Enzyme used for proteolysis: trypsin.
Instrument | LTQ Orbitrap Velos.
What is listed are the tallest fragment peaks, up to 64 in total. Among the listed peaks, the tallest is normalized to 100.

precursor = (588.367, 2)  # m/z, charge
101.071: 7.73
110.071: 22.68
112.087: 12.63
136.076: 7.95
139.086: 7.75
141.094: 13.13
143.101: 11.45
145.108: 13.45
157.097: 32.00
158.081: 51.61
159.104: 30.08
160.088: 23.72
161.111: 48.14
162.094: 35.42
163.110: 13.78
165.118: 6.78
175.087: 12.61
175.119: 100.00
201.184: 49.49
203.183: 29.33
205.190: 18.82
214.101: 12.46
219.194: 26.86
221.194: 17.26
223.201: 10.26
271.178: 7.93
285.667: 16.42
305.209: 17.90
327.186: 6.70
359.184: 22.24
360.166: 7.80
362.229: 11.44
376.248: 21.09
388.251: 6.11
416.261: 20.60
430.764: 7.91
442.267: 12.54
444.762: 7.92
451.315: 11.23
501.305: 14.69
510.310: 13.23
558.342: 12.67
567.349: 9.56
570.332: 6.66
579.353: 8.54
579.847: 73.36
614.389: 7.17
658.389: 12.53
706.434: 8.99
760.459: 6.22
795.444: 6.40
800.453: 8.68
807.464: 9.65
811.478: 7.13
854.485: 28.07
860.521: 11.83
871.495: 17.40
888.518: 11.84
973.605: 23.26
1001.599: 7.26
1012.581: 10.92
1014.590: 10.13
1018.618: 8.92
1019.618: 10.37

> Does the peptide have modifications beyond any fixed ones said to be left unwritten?
Affirmative: an iTRAQ 8-plex tag on the N-terminus.

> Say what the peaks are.
m/z 175.119: y1
m/z 416.261: y4
m/z 658.389: y6
m/z 362.229: b1
m/z 760.459: b4
m/z 888.518: b6
m/z 444.762: b6^2
m/z 1001.599: b7
m/z 501.305: b7^2
m/z 271.178: y2-NH3
m/z 614.389: b3-NH3
m/z 800.453: b5-NH3
m/z 871.495: b6-NH3
m/z 860.521: a6
m/z 973.605: a7
m/z 579.353: prec-H2O^2
m/z 579.847: prec-NH3^2
m/z 112.087: imm R-NH3
m/z 305.209: tag ion

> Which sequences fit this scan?
[+304.2054]-GRIEGALR
Reliability: 90%
Next best: none

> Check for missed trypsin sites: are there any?
1 in total, after R2.

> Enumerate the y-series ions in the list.
y1, y4 and y6.

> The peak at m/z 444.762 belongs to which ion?
At m/z 444.762 the ion is b6^2, which denotes the first 6 residues (GRIEGA), charge 2+.

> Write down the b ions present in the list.
b1, b4, b6 and b7.